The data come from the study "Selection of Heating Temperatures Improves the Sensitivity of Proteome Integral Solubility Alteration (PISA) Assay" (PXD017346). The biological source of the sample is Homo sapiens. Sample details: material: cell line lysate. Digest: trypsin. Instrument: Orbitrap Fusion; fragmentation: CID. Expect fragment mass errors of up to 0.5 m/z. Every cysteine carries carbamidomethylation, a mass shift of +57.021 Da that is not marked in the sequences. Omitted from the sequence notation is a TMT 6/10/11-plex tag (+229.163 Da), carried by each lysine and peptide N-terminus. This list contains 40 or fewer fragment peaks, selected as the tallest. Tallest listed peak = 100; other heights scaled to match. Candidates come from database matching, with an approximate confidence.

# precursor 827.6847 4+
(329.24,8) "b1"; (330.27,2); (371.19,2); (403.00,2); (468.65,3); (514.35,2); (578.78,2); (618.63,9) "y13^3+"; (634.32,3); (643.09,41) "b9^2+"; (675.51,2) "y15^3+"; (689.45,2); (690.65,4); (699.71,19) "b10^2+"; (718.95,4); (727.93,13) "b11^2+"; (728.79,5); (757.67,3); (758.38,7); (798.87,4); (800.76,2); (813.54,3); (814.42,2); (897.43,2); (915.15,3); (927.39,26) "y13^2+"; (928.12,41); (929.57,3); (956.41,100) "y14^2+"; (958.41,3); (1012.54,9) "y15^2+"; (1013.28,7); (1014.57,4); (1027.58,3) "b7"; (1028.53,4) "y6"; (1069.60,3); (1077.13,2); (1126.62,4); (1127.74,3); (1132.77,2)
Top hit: VPLNTCLQELGPLEPEEMIEHCLK (90%)
Mods: only the fixed ones
Chemical formula: C139[13C]8H241N33[15N]2O44S3
Precursor mass error: +0.9 ppm
Share of listed intensity explained: 65%
Backbone bonds with an ion: 6 of 23
From protein: Sister chromatid cohesion protein DCC1 (DSCC1, Q9BVC3)
Protein positions: 224-247
Taxon: Homo sapiens
Observed mass: 3306.710 Da
Residues the ladder does not order: P2-L7, Q8-E9, P12-M18, I19-K24